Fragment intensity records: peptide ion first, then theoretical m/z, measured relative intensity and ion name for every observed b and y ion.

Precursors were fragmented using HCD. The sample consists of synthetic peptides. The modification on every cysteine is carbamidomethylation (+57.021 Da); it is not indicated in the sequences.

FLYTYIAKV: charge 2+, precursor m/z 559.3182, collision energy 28
118.086 [0.020] [y1]
246.181 [0.100] [y2]
261.160 [0.390] [b2]
317.218 [0.110] [y3]
424.223 [0.040] [b3]
429.242 [0.030] [y7++]
430.302 [0.070] [y4]
525.271 [0.020] [b4]
593.366 [0.150] [y5]
688.334 [0.020] [b5]
694.413 [0.260] [y6]
857.477 [1.000] [y7]
872.455 [0.010] [b7]
970.561 [0.130] [y8]

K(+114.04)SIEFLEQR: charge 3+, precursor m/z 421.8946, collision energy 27
175.119 [0.080] [y1]
273.156 [0.100] [y4++]
303.178 [0.380] [y2]
330.177 [0.110] [b2]
346.690 [0.040] [y5++]
432.220 [1.000] [y3]
443.261 [0.200] [b3]
545.304 [0.480] [y4]
572.304 [0.300] [b4]
692.373 [0.310] [y5]
719.372 [0.310] [b5]
821.415 [0.100] [y6]
832.456 [0.020] [b6]

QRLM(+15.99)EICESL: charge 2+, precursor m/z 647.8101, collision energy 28
132.102 [0.260] [y1]
219.134 [0.710] [y2]
285.167 [0.080] [b2]
337.668 [0.060] [b5++]
394.210 [0.110] [b6++]
474.225 [0.140] [b7++]
508.207 [0.170] [y4]
538.747 [0.090] [b8++]
545.286 [0.180] [b4]
582.263 [0.090] [b9++]
674.329 [0.440] [b5]
787.413 [1.000] [b6]
947.444 [0.420] [b7]
1076.486 [0.580] [b8]
1163.518 [0.140] [b9]

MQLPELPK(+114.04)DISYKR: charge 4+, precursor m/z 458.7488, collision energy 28
175.119 [0.030] [y1]
260.106 [0.140] [b2]
277.158 [0.010] [y4++]
303.214 [0.010] [y2]
333.700 [0.080] [y5++]
373.190 [0.160] [b3]
374.208 [0.280] [y8+++]
411.903 [0.030] [y9+++]
466.277 [0.030] [y3]
470.243 [0.030] [b4]
487.268 [0.160] [y11+++]
512.283 [0.060] [y7++]
524.963 [0.030] [y12+++]
553.309 [0.060] [y4]
560.809 [1.000] [y8++]
599.286 [0.160] [b5]
617.351 [0.080] [y9++]
666.393 [0.020] [y5]
681.872 [0.020] [y10++]
712.370 [0.030] [b6]
730.399 [0.110] [y11++]
781.420 [0.050] [y6]
1023.558 [0.010] [y7]
1120.611 [0.010] [y8]

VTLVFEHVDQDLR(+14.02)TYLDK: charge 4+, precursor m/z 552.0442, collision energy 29
147.113 [0.130] [y1]
201.123 [0.360] [b2]
262.140 [0.070] [y2]
314.207 [0.100] [b3]
375.224 [0.020] [y3]
461.771 [1.000] [y7++]
506.263 [0.090] [y12+++]
549.278 [0.050] [y13+++]
583.314 [0.110] [y9++]
598.300 [0.540] [y14+++]
631.323 [0.610] [y15+++]
639.335 [0.020] [y5]
640.828 [0.120] [y10++]
669.018 [0.770] [y16+++]
690.362 [0.200] [y11++]
702.700 [0.520] [y17+++]
758.891 [0.360] [y12++]
823.413 [0.220] [y13++]
896.947 [0.570] [y14++]
922.536 [0.020] [y7]
946.481 [0.270] [y15++]
1280.648 [0.020] [y10]

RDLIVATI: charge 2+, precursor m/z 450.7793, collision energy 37
132.102 [0.570] [y1]
233.150 [0.370] [y2]
272.135 [0.170] [b2]
385.219 [0.290] [b3]
498.303 [1.000] [b4]
597.372 [0.900] [b5]
668.409 [0.590] [b6]
769.457 [0.090] [b7]

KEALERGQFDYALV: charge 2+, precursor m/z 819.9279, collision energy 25
231.170 [0.080] [y2]
258.145 [0.010] [b2]
465.271 [0.030] [y4]
530.283 [0.020] [b9++]
571.309 [0.010] [b5]
587.796 [0.100] [b10++]
655.841 [0.010] [y11++]
669.328 [0.180] [b11++]
691.359 [0.040] [y12++]
704.846 [0.840] [b12++]
727.410 [0.020] [b6]
761.388 [1.000] [b13++]
912.490 [0.030] [b8]
1059.558 [0.020] [b9]
1068.547 [0.010] [y9]
1174.585 [0.060] [b10]
1337.648 [0.010] [b11]
1381.711 [0.020] [y12]
1408.686 [0.030] [b12]